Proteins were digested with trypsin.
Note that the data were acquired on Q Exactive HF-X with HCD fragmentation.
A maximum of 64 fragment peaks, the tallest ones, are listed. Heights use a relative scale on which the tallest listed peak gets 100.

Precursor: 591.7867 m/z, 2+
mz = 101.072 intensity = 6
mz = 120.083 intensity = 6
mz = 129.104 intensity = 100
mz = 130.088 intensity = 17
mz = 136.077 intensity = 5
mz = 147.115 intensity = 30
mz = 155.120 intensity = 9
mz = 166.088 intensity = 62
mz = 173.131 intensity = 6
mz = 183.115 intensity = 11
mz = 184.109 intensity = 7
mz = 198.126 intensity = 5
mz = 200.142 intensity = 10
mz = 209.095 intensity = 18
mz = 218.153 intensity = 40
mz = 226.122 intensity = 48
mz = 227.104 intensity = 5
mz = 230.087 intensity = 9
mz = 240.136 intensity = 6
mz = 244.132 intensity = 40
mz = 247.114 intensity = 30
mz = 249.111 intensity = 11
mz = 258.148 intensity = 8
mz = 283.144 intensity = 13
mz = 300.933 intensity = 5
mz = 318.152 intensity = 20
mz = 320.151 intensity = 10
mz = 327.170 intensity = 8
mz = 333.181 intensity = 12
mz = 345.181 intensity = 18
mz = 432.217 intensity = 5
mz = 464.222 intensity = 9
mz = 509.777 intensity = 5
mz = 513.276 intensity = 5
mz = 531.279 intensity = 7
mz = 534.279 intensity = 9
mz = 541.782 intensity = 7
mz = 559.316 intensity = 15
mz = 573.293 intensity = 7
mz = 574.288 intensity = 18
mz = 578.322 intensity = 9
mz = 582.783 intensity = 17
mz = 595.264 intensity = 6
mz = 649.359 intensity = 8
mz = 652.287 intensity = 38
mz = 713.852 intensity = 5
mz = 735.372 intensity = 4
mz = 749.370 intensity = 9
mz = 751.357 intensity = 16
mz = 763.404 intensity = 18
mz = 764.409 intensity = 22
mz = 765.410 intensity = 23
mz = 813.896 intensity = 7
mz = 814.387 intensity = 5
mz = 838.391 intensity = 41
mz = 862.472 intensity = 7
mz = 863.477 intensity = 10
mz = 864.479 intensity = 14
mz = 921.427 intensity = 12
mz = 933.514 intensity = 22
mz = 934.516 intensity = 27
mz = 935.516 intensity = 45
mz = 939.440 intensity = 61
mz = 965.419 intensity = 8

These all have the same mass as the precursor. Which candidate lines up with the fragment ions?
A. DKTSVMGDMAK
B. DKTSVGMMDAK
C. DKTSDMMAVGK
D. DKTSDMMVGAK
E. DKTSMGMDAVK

Which one? B, DKTSVGMMDAK. Matched b and y ions: 12 for A, 14 for B, 7 for C, 9 for D and 7 for E.

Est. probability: 0.99
Ion assignments: 129.10 y1-H2O | 130.09 y1-NH3 | 147.12 y1 | 200.14 y2-H2O | 218.15 y2 | 226.12 b2-H2O | 227.10 b2-NH3 | 244.13 b2 | 327.17 b3-H2O | 333.18 y3 | 345.18 b3 | 432.22 b4 | 464.22 y4 | 513.28 b5-H2O | 531.28 b5 | 582.78 precursor-H2O++ | 595.26 y5 | 652.29 y6 | 751.36 y7 | 838.39 y8 | 921.43 y9-H2O | 939.44 y9 | 965.42 b9
Probable co-eluting peptide: VM[+15.9949]AVNAGSSSLK (2+), giving 247.11 b2 | 318.15 b3 | 578.32 y6 | 649.36 y7 | 763.40 y8 | 862.47 y9 | 933.51 y10